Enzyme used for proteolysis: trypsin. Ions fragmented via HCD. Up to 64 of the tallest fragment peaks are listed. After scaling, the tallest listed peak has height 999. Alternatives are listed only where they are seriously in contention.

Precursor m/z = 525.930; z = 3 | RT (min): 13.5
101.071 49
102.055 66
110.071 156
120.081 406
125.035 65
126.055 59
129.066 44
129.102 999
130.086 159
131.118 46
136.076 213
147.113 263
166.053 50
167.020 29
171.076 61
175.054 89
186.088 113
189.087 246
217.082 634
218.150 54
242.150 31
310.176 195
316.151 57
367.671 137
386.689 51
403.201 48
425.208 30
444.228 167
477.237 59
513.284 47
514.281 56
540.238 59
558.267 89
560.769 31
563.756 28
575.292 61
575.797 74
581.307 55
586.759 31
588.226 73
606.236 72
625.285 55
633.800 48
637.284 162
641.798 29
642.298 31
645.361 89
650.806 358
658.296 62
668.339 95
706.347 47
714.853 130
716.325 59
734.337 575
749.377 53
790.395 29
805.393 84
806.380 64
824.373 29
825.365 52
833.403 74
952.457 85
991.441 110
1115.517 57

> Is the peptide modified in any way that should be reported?
Modifications to report: none.

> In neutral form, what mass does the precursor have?
1574.768 Da, where the mass equals 3 times (m/z − 1.00728).

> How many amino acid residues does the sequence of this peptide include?
12 residues in total.

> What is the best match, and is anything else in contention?
FKGQYFHSRDYK - very strong

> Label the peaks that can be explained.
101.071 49 immonium Q
102.055 66 ?
110.071 156 immonium H
120.081 406 immonium F
125.035 65 ?
126.055 59 ?
129.066 44 ?
129.102 999 y1-H2O+
130.086 159 y1-NH3+
131.118 46 ?
136.076 213 immonium Y
147.113 263 y1+
166.053 50 ?
167.020 29 ?
171.076 61 ?
175.054 89 ?
186.088 113 ?
189.087 246 ?
217.082 634 ?
218.150 54 ?
242.150 31 ?
310.176 195 y2+
316.151 57 ?
367.671 137 ?
386.689 51 ?
403.201 48 y6++
425.208 30 y3+
444.228 167 b4-NH3+
477.237 59 ?
513.284 47 ?
514.281 56 ?
540.238 59 ?
558.267 89 y8++
560.769 31 ?
563.756 28 ?
575.292 61 ?
575.797 74 ?
581.307 55 y4+
586.759 31 ?
588.226 73 ?
606.236 72 ?
625.285 55 b10-NH3++
633.800 48 b10++
637.284 162 ?
641.798 29 y10-H2O++
642.298 31 y10-NH3++
645.361 89 ?
650.806 358 y10++
658.296 62 ?
668.339 95 y5+
706.347 47 y11-NH3++
714.853 130 y11++
716.325 59 ?
734.337 575 ?
749.377 53 ?
790.395 29 ?
805.393 84 y6+
806.380 64 ?
824.373 29 ?
825.365 52 ?
833.403 74 ?
952.457 85 y7+
991.441 110 ?
1115.517 57 y8+

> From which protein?
Flavin-containing monooxygenase 5 (FMO5, P49326), residues 167 to 178.

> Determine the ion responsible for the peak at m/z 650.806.
That peak, m/z 650.806, is y10++: the last 10 residues (GQYFHSRDYK), charge 2+.